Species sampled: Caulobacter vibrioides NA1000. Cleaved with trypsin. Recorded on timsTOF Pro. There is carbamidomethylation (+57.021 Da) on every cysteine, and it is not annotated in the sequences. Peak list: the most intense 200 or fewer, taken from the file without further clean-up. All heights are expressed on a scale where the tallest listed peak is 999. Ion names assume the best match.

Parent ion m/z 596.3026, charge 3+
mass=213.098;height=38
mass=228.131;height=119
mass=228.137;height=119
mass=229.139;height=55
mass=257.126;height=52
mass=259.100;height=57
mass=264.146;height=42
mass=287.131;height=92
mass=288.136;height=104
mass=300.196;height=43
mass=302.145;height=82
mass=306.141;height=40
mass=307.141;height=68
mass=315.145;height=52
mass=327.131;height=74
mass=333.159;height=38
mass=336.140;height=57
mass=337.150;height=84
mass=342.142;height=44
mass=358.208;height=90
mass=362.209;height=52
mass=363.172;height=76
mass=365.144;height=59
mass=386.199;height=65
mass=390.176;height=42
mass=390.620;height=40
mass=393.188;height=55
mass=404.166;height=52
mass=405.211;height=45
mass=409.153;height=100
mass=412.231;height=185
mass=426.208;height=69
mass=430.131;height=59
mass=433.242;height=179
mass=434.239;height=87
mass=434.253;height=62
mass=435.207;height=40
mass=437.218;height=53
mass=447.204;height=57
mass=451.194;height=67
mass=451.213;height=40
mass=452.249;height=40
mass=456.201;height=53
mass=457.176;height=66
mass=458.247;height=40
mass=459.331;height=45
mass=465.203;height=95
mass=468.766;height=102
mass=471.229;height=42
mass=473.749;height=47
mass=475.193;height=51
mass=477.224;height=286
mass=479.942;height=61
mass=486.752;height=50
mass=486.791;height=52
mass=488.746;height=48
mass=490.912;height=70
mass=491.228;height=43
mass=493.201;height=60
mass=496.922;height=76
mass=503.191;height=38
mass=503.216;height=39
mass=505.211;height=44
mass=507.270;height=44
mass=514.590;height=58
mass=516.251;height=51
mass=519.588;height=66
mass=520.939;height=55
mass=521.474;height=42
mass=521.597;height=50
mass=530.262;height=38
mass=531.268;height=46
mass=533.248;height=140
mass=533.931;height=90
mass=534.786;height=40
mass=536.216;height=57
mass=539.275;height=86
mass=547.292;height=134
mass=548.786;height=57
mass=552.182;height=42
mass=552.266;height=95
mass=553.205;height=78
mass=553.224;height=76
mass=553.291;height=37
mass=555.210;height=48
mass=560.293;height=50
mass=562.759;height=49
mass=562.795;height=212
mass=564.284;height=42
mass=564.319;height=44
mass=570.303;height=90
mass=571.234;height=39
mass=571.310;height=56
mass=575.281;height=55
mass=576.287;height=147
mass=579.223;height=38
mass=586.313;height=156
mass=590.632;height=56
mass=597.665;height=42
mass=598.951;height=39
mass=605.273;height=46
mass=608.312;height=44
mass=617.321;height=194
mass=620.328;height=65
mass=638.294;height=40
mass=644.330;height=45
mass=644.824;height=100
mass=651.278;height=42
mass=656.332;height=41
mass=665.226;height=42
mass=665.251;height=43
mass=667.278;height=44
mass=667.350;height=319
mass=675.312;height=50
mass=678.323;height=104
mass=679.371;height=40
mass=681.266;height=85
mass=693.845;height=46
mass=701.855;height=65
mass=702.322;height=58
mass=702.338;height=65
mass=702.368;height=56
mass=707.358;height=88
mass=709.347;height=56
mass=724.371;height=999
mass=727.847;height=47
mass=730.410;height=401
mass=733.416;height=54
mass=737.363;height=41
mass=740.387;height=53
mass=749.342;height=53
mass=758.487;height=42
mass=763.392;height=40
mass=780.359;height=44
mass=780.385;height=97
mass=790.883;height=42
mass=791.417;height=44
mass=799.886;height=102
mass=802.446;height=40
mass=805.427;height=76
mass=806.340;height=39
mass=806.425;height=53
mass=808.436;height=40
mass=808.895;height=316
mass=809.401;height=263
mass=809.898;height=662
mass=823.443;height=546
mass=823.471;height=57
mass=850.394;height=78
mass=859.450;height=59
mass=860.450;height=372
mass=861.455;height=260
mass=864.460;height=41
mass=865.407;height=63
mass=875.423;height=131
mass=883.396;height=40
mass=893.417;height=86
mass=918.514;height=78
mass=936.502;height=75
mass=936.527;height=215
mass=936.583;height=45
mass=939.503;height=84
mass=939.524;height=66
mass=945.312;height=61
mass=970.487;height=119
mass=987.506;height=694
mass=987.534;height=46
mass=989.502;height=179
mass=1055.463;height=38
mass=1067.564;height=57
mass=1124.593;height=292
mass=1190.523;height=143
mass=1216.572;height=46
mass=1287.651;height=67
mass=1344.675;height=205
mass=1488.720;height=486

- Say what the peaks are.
  y3 362.209, y4 433.242, y5 570.303, y6 667.350, y7 724.371, y8 823.443, y8²⁺ 412.231, y9 936.527, y9²⁺ 468.766, y10 1067.564, y11 1124.593, y11²⁺ 562.795, y12 1287.651, y12²⁺ 644.330, y13 1344.675, y15 1488.720, y16²⁺ 780.385, y17²⁺ 808.895, b3 228.137, b5 386.199, y7-NH3 707.358, y8-H2O 805.427, y9-H2O 918.514, y17-H2O²⁺ 799.886, b9-H2O 702.322, a5 358.208, p-NH3³⁺ 590.632, int. SGGY 365.144, int. PHAS 393.188, int. GYGM 409.153, y5 isotope 571.310, y8-H2O isotope 806.425, y17²⁺ isotope 809.401

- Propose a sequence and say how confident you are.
  AVGASGGYGMLVGPHASQK (high, 99%)

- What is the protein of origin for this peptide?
  Circularly permuted ATP-grasp type 2 protein (CCNA_01674, A0A0H3C758), residues 387 to 405.

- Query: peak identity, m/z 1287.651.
  The ion observed at m/z 1287.651 is y12. It represents the last 12 residues (YGMLVGPHASQK), charge 1+.